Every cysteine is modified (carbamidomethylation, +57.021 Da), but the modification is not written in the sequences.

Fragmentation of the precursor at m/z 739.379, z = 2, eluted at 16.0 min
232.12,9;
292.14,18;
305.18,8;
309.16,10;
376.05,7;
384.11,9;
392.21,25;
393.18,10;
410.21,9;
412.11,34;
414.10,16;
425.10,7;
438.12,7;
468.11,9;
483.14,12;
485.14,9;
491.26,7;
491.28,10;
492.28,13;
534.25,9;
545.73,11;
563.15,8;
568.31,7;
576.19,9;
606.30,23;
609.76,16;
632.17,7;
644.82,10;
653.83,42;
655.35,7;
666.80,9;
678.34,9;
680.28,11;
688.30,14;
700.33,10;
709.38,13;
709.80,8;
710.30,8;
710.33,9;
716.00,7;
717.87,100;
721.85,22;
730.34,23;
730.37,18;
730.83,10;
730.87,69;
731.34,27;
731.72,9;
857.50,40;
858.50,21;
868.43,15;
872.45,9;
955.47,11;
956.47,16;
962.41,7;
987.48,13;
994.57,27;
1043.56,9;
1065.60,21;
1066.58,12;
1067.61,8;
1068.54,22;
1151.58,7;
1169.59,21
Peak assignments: y(3) +TGK at 305.18; y(4) +S at 392.21; y(5) +V at 491.28; y(6) +D at 606.30; y(8) +YV at 868.43; y(9) +S at 955.47; y(10) +L at 1068.54; y(11) +T at 1169.59; y(12)^2+ +H at 653.83; b(2) +K[Carbamyl]H at 309.16; b(3) +T at 410.21; b(7) at 872.45; b(8) +D at 987.48; y(11)-H2O at 1151.58; y(12)-H2O^2+ at 644.82; b(2)-NH3 at 292.14; b(3)-NH3 at 393.18; precursor-H2O^2+ at 730.37; precursor-NH3^2+ at 730.87
Top hit: K[Carbamyl]HTLSYVDVSTGK, probability 85%; else [Carbamyl]-KHTLSYVDVSTGK, probability 5%
Same sequence; the site is what is uncertain.
Modifications: carbamylation on K1 | Measured neutral mass: 1476.743 Da

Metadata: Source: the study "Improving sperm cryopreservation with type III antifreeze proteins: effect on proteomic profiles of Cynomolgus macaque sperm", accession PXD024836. Peptides were produced with trypsin as the protease. Spectra from timsTOF Pro.